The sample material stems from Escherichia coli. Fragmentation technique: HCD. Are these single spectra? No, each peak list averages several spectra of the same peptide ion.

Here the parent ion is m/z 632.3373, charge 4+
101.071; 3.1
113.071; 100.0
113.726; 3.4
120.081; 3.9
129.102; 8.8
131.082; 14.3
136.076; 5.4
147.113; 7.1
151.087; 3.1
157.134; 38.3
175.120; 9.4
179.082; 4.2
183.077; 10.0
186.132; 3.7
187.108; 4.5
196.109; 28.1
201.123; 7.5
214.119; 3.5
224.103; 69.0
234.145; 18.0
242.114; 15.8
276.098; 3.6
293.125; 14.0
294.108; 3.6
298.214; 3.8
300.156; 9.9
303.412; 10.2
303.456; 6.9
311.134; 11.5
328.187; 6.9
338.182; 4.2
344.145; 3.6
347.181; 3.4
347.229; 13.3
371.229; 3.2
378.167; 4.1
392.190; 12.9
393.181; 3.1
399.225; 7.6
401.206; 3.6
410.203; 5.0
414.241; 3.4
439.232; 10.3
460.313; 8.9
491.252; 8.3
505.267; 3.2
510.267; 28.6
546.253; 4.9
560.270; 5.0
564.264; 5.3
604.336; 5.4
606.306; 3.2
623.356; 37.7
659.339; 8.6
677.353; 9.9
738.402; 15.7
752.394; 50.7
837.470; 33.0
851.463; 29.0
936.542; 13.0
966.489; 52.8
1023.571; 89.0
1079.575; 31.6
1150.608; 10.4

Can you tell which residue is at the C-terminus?
Arginine [R].

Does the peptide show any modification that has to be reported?
No, none to report.

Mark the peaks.
175.120: y1 +R | 338.182: y2 +Y | 439.232: y3 +T | 510.267: y4 +A | 623.356: y5 +I | 752.394: y6 +E | 851.463: y7 +V | 966.489: y8 +D | 1079.575: y9 +L | 1150.608: y10 +A | 298.214: internal LAL | 300.156: internal ALD | 328.187: internal LDV | 344.145: internal DVE | 399.225: internal ALDV | 101.071: imm. Q | 136.076: imm. Y

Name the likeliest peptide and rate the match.
#1 KEYQELMNVKLALDVEIATYR (very strong)

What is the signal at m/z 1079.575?
mz=1079.575; ion=y9; description=the last 9 residues (LDVEIATYR), charge 1+

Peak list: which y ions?
y1, y2, y3, y4, y5, y6, y7, y8, y9 and y10.